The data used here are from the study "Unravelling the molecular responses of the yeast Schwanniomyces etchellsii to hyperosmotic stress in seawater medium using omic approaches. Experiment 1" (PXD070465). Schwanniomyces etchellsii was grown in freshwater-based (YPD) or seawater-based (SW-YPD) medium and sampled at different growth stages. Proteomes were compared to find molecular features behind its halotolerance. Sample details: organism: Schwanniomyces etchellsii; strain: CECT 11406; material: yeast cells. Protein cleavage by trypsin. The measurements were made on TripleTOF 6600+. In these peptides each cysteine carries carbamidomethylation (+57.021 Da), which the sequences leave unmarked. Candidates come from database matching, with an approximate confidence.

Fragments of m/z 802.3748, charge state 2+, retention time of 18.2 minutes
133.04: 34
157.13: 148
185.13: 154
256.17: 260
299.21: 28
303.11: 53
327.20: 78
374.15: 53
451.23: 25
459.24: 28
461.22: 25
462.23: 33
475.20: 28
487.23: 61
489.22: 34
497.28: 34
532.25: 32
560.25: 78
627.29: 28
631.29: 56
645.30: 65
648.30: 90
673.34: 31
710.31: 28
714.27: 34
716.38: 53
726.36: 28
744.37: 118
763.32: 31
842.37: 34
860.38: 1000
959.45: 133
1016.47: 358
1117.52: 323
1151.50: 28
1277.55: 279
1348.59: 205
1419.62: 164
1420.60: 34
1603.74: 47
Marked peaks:
m/z 157.13: a2
m/z 185.13: b2
m/z 256.17: b3
m/z 299.21: a4
m/z 303.11: internal AAC
m/z 327.20: b4
m/z 459.24: a5
m/z 462.23: y3
m/z 487.23: b5
m/z 627.29: b7-18
m/z 645.30: b7
m/z 648.30: y5
m/z 710.31: y13^2
m/z 714.27: internal PDGEWE
m/z 716.38: a8
m/z 726.36: b8-18
m/z 744.37: b8
m/z 763.32: y6
m/z 842.37: y7-18
m/z 860.38: y7
m/z 959.45: y8
m/z 1016.47: y9
m/z 1117.52: y10
m/z 1277.55: y11
m/z 1348.59: y12
m/z 1419.62: y13
m/z 1603.74: precursor
Peptide: AIAACTGVPDGEWEK
Match confidence: 99%
Modifications: only the fixed ones | Elemental formula: C69H106N18O24S | Mass error: +0.1 ppm | Explained intensity: 89% | Stretches of unproven order: A1-I2, G11-E12, W13-K15